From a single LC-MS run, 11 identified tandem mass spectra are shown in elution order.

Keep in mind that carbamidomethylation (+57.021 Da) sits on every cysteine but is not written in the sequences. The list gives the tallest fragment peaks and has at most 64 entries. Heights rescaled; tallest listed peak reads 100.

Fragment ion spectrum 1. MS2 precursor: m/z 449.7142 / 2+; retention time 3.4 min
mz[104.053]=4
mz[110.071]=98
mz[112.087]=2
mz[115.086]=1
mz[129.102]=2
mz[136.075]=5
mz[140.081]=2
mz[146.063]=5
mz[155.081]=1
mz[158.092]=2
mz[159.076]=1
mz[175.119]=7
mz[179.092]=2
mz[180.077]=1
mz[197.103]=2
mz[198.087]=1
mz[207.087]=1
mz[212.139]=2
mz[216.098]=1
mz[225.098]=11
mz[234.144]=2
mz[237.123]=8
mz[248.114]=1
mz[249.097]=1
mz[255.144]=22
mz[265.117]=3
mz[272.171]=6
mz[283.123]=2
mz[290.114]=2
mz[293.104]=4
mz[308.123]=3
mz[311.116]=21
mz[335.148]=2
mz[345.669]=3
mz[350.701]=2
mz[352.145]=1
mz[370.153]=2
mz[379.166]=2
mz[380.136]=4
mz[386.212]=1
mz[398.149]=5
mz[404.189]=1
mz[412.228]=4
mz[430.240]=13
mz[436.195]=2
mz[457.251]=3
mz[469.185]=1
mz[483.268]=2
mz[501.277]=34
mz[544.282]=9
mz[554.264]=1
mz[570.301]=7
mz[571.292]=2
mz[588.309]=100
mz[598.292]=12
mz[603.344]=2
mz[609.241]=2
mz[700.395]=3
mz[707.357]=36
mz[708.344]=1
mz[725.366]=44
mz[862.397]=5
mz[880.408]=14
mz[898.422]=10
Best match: (ac)-MHSAGTPR 0.99
PTMs: acetylation on the N-terminus
Error: +1.3 ppm
Intensity explained: 82%
Backbone bonds with an ion: 6 of 7
Order not fixed by the main ion series: G5-T6
Ion assignments: {"immonium M": 104.053, "immonium H": 110.071, "immonium R-NH3": 112.087, "a1": 146.063, "y1-NH3": 158.092, "int SA": 159.076, "y1": 175.119, "int HS-CO": 197.103, "int SAG-H2O": 198.087, "int HS-H2O": 207.087, "int SAG": 216.098, "int HS": 225.098, "y2-NH3": 255.144, "y2": 272.171, "a2": 283.123, "b2-H2O": 293.104, "b2": 311.116, "a3": 370.153, "b3-H2O": 380.136, "b3": 398.149, "y4-H2O": 412.228, "y4": 430.240, "b4": 469.185, "y5-H2O": 483.268, "y5": 501.277, "y6-H2O": 570.301, "y6": 588.309, "b6-H2O": 609.241, "y7-H2O": 707.357, "y7-NH3": 708.344, "y7": 725.366, "parent": 898.422}

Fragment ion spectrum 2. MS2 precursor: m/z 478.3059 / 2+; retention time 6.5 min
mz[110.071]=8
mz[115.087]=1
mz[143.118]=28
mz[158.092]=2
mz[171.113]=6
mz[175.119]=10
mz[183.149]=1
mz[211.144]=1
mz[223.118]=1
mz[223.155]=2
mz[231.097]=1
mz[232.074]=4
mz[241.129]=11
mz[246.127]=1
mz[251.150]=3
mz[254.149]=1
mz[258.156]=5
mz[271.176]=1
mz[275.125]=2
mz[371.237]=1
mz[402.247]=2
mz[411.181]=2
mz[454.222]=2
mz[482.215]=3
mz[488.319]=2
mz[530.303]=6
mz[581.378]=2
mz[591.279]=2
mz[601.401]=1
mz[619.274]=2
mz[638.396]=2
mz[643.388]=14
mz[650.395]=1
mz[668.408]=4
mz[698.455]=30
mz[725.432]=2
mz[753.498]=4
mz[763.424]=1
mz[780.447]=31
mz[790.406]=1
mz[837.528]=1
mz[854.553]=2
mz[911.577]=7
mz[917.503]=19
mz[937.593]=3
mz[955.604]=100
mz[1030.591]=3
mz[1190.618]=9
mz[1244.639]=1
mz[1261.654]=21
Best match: TRPLLSIR 0.99
PTMs: none
Error: -0.2 ppm
Intensity explained: 46%
Backbone bonds with an ion: 7 of 7
Order not fixed by the main ion series: none
Ion assignments: {"y1-NH3": 158.092, "y1": 175.119, "b2-NH3": 241.129, "b2": 258.156, "y2-NH3": 271.176, "y4": 488.319, "b5": 581.378, "y5": 601.401, "b6-H2O": 650.395, "b6": 668.408, "y6": 698.455, "y7-NH3": 837.528, "y7": 854.553, "parent": 955.604}

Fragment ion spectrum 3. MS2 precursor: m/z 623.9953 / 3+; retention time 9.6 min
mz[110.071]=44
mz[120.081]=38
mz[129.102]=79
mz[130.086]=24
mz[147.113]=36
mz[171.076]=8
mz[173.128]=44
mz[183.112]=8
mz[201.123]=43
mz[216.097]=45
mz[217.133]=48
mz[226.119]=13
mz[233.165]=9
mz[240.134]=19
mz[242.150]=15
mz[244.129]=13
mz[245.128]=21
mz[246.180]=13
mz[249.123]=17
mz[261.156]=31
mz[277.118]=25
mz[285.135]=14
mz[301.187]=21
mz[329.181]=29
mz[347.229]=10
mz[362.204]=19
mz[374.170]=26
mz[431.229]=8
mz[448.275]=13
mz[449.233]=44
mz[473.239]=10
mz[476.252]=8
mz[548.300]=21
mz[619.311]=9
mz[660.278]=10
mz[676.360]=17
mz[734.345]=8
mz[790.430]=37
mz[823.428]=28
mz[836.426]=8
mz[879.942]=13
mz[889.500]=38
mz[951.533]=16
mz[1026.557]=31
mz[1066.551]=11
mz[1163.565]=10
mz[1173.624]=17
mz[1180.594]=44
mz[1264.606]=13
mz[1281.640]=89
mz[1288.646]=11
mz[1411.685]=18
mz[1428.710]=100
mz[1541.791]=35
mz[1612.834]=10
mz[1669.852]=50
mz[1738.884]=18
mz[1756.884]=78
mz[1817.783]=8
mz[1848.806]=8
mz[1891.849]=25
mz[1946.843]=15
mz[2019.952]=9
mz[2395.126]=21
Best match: ISGALFTNDKFQVSTNK 0.99
PTMs: none
Error: +0.5 ppm
Intensity explained: 68%
Backbone bonds with an ion: 16 of 16
Order not fixed by the main ion series: none
Ion assignments: {"immonium F": 120.081, "y1-H2O": 129.102, "y1-NH3": 130.086, "y1": 147.113, "a2": 173.128, "b2-H2O": 183.112, "b2": 201.123, "int TN": 216.097, "b3-H2O": 240.134, "int GAL": 242.150, "y2-NH3": 244.129, "int FT": 249.123, "y2": 261.156, "a4": 301.187, "b4": 329.181, "y3": 362.204, "y4-H2O": 431.229, "y4": 449.233, "int LFTN": 476.252, "y5": 548.300, "y6": 676.360, "y7": 823.428, "y8": 951.533, "y9": 1066.551, "y10-NH3": 1163.565, "y10": 1180.594, "y11-NH3": 1264.606, "y11": 1281.640, "y12-NH3": 1411.685, "y12": 1428.710, "y13": 1541.791, "y14": 1612.834, "y15": 1669.852, "y16-H2O": 1738.884, "y16": 1756.884}

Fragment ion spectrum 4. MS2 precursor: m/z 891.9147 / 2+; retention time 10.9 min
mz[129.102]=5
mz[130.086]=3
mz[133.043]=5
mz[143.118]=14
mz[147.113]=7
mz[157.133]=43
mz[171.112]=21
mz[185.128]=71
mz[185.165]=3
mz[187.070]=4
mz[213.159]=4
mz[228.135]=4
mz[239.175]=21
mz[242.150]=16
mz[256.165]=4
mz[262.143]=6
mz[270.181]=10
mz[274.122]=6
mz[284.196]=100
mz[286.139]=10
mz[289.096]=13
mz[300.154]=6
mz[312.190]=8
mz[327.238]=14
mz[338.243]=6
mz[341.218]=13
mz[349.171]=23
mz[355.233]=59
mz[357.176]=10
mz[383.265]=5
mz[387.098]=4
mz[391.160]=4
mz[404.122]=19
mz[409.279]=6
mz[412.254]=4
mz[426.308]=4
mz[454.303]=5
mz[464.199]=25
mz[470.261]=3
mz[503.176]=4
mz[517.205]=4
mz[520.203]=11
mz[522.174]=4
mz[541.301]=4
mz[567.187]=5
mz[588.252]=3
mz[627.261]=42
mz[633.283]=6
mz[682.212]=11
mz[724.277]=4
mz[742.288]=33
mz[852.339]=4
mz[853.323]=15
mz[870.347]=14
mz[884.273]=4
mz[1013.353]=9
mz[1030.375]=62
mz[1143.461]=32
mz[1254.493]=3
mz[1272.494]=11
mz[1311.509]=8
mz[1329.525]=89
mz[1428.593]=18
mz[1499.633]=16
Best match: ALVAVGEICQDYDSDK 0.99
PTMs: only the fixed ones
Error: +0.4 ppm
Intensity explained: 86%
Backbone bonds with an ion: 13 of 15
Order not fixed by the main ion series: A1-L2, S14-D15
Ion assignments: {"y1-H2O": 129.102, "y1-NH3": 130.086, "immonium C(cam)": 133.043, "int VA-CO": 143.118, "y1": 147.113, "a2": 157.133, "int VA": 171.112, "b2": 185.128, "int LV-CO": 185.165, "int GE": 187.070, "int LV": 213.159, "int AVG": 228.135, "int VAV": 270.181, "int IC": 274.122, "b3": 284.196, "int VGE": 286.139, "int CQ": 289.096, "int GEI": 300.154, "a4": 327.238, "y3": 349.171, "b4": 355.233, "int AVGE": 357.176, "int LVAV": 383.265, "int CQD": 404.122, "a5": 426.308, "b5": 454.303, "y4": 464.199, "int ICQD": 517.205, "int CQDY": 567.187, "y5": 627.261, "y6-H2O": 724.277, "y6": 742.288, "y7-H2O": 852.339, "y7-NH3": 853.323, "y7": 870.347, "y8-NH3": 1013.353, "y8": 1030.375, "y9": 1143.461, "y10-H2O": 1254.493, "y10": 1272.494, "y11-H2O": 1311.509, "y11": 1329.525, "y12": 1428.593, "y13": 1499.633}

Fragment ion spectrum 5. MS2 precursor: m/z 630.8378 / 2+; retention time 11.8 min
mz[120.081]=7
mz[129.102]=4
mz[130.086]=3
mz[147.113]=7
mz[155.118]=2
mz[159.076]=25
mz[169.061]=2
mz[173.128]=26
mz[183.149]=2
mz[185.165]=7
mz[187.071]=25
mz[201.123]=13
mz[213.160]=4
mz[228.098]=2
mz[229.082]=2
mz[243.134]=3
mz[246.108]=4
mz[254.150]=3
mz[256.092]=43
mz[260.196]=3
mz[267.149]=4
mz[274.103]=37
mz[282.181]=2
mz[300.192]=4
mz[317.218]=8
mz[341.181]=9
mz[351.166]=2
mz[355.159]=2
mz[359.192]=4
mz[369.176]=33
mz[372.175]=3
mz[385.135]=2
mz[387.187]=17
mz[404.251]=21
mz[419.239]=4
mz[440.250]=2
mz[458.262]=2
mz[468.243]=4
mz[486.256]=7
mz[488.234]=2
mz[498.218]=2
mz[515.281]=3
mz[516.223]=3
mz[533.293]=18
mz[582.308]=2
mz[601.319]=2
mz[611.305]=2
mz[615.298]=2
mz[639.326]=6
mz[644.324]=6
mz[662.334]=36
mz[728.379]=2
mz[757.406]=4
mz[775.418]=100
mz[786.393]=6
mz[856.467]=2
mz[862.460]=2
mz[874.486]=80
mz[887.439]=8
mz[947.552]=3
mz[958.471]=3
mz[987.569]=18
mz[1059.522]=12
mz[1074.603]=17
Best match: DASLVLEESGLK 0.99
PTMs: none
Error: +0.1 ppm
Intensity explained: 85%
Backbone bonds with an ion: 10 of 11
Order not fixed by the main ion series: D1-A2
Ion assignments: {"y1-H2O": 129.102, "y1-NH3": 130.086, "y1": 147.113, "a2": 159.076, "b2-H2O": 169.061, "int SL-CO": 173.128, "int LV-CO": 185.165, "b2": 187.071, "int SL": 201.123, "int LV": 213.160, "int LE": 243.134, "a3": 246.108, "b3-H2O": 256.092, "y2": 260.196, "b3": 274.103, "y3-NH3": 300.192, "y3": 317.218, "a4": 359.192, "b4-H2O": 369.176, "int LEE": 372.175, "b4": 387.187, "y4": 404.251, "a5": 458.262, "b5-H2O": 468.243, "b5": 486.256, "y5-H2O": 515.281, "y5": 533.293, "y6-H2O": 644.324, "y6": 662.334, "b7": 728.379, "y7-H2O": 757.406, "y7": 775.418, "y8": 874.486, "y9": 987.569, "y10": 1074.603}

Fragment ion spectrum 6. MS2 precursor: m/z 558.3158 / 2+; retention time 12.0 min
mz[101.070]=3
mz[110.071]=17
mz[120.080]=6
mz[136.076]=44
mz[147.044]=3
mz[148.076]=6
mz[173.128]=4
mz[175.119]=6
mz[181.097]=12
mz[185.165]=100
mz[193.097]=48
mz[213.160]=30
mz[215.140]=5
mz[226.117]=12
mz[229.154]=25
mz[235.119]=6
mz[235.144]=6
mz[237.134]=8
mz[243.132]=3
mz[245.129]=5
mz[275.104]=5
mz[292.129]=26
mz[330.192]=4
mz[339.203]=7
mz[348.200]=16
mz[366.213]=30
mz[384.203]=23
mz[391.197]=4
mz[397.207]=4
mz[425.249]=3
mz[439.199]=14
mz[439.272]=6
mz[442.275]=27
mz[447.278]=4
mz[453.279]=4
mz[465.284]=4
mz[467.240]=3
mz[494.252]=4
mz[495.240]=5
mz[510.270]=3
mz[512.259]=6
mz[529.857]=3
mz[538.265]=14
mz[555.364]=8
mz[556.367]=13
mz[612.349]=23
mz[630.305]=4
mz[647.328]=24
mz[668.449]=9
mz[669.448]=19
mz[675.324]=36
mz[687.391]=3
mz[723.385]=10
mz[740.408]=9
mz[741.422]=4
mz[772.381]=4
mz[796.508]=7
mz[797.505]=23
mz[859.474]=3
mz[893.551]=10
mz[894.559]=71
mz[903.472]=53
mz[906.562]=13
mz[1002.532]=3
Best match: LVYQFVHPI 0.99
PTMs: none
Error: -0.4 ppm
Intensity explained: 47%
Backbone bonds with an ion: 7 of 8
Order not fixed by the main ion series: P8-I9
Ion assignments: {"immonium Q": 101.070, "immonium H": 110.071, "immonium F": 120.080, "immonium Y": 136.076, "a2": 185.165, "b2": 213.160, "y2": 229.154, "y3-H2O": 348.200, "y3": 366.213, "int FVH": 384.203, "int VYQ": 391.197, "int YQF": 439.199, "y4": 465.284, "int QFVH": 512.259, "int VYQF": 538.265, "y5": 612.349, "y6-NH3": 723.385, "y6": 740.408, "y7": 903.472, "y8": 1002.532}

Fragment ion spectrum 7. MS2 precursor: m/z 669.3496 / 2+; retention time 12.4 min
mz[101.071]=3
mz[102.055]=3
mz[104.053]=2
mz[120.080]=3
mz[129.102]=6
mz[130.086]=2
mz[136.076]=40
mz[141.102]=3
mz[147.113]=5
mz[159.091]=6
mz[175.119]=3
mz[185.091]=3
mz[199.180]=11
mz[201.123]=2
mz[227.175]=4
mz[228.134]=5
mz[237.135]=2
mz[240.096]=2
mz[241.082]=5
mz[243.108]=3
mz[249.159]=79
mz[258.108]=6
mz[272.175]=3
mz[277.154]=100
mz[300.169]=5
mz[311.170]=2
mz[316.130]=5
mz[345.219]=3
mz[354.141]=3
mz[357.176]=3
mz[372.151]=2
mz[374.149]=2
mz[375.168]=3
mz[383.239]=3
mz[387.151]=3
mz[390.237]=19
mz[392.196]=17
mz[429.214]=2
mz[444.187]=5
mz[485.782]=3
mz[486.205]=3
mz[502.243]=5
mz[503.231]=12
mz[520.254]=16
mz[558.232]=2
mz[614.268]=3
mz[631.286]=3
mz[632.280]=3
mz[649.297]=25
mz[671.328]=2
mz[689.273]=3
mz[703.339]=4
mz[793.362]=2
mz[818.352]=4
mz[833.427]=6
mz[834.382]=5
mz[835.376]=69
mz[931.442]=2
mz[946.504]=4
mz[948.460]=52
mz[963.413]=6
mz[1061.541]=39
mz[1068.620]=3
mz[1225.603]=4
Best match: IYIIWEQNMK 0.99
PTMs: none
Error: -0.2 ppm
Intensity explained: 87%
Backbone bonds with an ion: 7 of 9
Order not fixed by the main ion series: I1-Y2, N8-M9
Ion assignments: {"immonium Q": 101.071, "immonium E": 102.055, "immonium M": 104.053, "y1-H2O": 129.102, "y1-NH3": 130.086, "immonium Y": 136.076, "y1": 147.113, "immonium W": 159.091, "int II-CO": 199.180, "int II": 227.175, "int EQ-H2O": 240.096, "int QN": 243.108, "a2": 249.159, "int EQ": 258.108, "int IW-CO": 272.175, "b2": 277.154, "int IW": 300.169, "int WE": 316.130, "int EQN-H2O": 354.141, "int EQN": 372.151, "int QNM": 374.149, "y3-NH3": 375.168, "b3": 390.237, "y3": 392.196, "int IWE": 429.214, "int WEQ": 444.187, "y4-H2O": 502.243, "y4-NH3": 503.231, "y4": 520.254, "int WEQN": 558.232, "y5-H2O": 631.286, "y5": 649.297, "y6-NH3": 818.352, "y6": 835.376, "y7-NH3": 931.442, "b7": 946.504, "y7": 948.460, "y8": 1061.541}
Another precursor seems to contribute: KGPSFADMEVLYWTHVK, charge 3, m/z 670.00; its peaks: y3 383.239, b7 703.339, y6 833.427, b8 834.382

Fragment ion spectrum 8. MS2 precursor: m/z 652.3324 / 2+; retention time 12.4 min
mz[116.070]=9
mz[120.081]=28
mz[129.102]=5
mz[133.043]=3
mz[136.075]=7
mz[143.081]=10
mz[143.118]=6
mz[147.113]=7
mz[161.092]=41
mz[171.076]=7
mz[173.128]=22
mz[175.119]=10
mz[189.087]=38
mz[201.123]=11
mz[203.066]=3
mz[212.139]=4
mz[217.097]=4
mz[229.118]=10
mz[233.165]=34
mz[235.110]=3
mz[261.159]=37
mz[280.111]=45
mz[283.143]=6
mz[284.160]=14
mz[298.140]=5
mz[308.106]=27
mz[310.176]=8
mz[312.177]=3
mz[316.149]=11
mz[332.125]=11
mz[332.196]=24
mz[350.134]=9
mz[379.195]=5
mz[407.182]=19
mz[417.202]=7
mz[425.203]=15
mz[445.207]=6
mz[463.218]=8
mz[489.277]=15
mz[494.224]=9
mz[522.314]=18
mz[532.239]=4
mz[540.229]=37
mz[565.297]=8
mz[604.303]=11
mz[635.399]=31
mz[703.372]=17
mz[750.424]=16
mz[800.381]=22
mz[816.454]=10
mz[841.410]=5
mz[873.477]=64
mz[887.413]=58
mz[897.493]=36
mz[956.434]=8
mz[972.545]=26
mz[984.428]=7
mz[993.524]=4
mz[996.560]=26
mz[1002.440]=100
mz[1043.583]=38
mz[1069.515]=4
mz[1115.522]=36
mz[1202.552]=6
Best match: CFVFDLPIHR 0.99
PTMs: only the fixed ones
Error: -3.1 ppm
Intensity explained: 21%
Backbone bonds with an ion: 7 of 9
Order not fixed by the main ion series: C1-F2, P7-I8
Ion assignments: {"immonium F": 120.081, "a1": 133.043, "y1": 175.119, "a2": 280.111, "b2": 308.106, "y2": 312.177, "y4": 522.314, "y5": 635.399, "y6": 750.424, "y7": 897.493, "y8": 996.560}

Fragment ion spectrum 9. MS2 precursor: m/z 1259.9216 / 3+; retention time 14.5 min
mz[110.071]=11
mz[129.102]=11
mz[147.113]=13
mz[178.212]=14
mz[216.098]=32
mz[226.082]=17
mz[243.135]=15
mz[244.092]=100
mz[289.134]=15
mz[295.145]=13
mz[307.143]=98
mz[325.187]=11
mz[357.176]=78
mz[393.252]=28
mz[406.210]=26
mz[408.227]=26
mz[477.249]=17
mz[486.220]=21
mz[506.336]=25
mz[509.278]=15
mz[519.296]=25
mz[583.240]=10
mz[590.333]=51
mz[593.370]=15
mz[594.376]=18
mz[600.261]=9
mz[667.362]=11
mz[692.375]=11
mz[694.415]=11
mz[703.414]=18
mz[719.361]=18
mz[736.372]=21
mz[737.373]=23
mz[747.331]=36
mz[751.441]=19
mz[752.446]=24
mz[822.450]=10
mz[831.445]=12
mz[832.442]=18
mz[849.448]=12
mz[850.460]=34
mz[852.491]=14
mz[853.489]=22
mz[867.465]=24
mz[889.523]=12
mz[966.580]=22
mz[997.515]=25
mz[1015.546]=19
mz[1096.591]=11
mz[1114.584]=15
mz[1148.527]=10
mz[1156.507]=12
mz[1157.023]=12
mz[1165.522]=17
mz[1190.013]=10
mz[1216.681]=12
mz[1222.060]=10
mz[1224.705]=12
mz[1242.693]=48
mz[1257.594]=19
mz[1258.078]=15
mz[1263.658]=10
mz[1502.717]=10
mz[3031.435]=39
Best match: NELENFPLNTIQHCQAVMHSCSYDSVLALVCK 0.90
PTMs: only the fixed ones
Error: +0.3 ppm
Intensity explained: 47%
Backbone bonds with an ion: 12 of 31
Order not fixed by the main ion series: N1-E2, P7-D24, S25-V26
Ion assignments: {"immonium H": 110.071, "y1-H2O": 129.102, "y1": 147.113, "a2": 216.098, "b2-H2O": 226.082, "int EL": 243.135, "b2": 244.092, "y2-H2O": 289.134, "y2": 307.143, "int PLN": 325.187, "b3": 357.176, "y3": 406.210, "b4": 486.220, "y4": 519.296, "b5-NH3": 583.240, "y5": 590.333, "b5": 600.261, "y6": 703.414, "b6": 747.331, "y8": 889.523, "y26": 3031.435}

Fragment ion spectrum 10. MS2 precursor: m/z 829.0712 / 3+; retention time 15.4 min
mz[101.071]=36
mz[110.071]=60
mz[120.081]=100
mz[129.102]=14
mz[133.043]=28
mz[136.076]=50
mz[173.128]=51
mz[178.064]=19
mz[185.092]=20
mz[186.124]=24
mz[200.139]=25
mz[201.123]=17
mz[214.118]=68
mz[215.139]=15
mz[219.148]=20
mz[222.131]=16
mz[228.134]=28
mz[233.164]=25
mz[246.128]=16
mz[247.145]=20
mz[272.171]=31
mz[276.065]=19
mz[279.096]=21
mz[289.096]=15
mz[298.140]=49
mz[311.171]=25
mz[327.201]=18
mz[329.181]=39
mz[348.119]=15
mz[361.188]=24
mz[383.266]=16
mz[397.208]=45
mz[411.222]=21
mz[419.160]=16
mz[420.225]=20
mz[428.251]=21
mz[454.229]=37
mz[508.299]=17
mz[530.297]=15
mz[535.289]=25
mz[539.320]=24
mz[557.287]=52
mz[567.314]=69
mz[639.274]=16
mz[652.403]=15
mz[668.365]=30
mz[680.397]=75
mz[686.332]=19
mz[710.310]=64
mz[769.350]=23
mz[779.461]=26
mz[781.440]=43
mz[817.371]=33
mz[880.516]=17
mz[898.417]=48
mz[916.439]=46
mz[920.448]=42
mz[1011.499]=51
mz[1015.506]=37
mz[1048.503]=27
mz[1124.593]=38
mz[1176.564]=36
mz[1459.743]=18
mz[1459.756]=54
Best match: SLDADHAPLQQFFVVMEHCLK 0.99
PTMs: only the fixed ones
Error: -0.5 ppm
Intensity explained: 37%
Backbone bonds with an ion: 12 of 20
Order not fixed by the main ion series: S1-L2, D3-H6, P8-L9, C19-K21
Ion assignments: {"immonium Q": 101.071, "immonium H": 110.071, "immonium F": 120.081, "y1-H2O": 129.102, "immonium C(cam)": 133.043, "a2": 173.128, "b2": 201.123, "b3-H2O": 298.140, "y3": 420.225, "y4": 557.287, "b6": 639.274, "y5": 686.332, "b7": 710.310, "y6": 817.371, "y7": 916.439, "b9": 920.448, "y8": 1015.506, "b10": 1048.503, "b11": 1176.564}

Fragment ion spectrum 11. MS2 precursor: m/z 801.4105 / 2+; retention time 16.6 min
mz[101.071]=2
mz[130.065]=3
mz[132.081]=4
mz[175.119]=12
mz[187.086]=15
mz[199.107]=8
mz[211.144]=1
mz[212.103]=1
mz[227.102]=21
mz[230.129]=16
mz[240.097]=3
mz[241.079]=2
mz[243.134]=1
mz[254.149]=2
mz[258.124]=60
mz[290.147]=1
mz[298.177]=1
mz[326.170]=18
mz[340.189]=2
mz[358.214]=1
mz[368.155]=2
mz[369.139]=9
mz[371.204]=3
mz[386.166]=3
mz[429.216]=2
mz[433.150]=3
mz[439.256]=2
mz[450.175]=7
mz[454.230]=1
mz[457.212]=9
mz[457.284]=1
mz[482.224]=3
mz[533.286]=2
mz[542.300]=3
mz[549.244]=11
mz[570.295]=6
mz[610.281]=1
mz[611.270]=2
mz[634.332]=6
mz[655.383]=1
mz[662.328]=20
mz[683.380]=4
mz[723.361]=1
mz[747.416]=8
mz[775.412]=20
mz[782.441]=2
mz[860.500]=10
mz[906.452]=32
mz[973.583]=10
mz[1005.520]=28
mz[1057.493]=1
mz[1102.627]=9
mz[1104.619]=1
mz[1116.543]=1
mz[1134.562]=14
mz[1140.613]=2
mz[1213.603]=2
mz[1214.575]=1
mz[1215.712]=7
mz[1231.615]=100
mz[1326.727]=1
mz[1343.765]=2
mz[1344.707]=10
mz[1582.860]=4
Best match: AWLPEVMILVCDR 0.99
PTMs: only the fixed ones
Error: -2.6 ppm
Intensity explained: 76%
Backbone bonds with an ion: 11 of 12
Order not fixed by the main ion series: A1-W2
Ion assignments: {"y1": 175.119, "int PE-CO": 199.107, "int LP": 211.144, "int PE": 227.102, "a2": 230.129, "b2": 258.124, "y2": 290.147, "int PEV": 326.170, "int LPE": 340.189, "int MIL": 358.214, "b3": 371.204, "y3-NH3": 433.150, "int LPEV": 439.256, "y3": 450.175, "int PEVM": 457.212, "int VMIL": 457.284, "y4": 549.244, "int PEVMI": 570.295, "y5": 662.328, "int PEVMIL": 683.380, "y6": 775.412, "y7": 906.452, "y8": 1005.520, "y9-H2O": 1116.543, "y9": 1134.562, "y10-H2O": 1213.603, "y10": 1231.615, "y11": 1344.707}
Another precursor seems to contribute: QEQLELLITNLMR, charge 2, m/z 800.94; its peaks: b3 386.166, y4 533.286, y5 634.332, y6 747.416, y7 860.500, y8 973.583, y9 1102.627, y10 1215.712, y11 1343.765

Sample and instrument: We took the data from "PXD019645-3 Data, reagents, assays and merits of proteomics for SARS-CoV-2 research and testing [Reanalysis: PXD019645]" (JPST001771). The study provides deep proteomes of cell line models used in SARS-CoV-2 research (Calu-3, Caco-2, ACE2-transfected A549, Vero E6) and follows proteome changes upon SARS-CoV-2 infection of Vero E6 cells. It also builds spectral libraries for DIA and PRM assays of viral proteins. Cleavage enzyme: trypsin. The measurements were made on Orbitrap Fusion Lumos.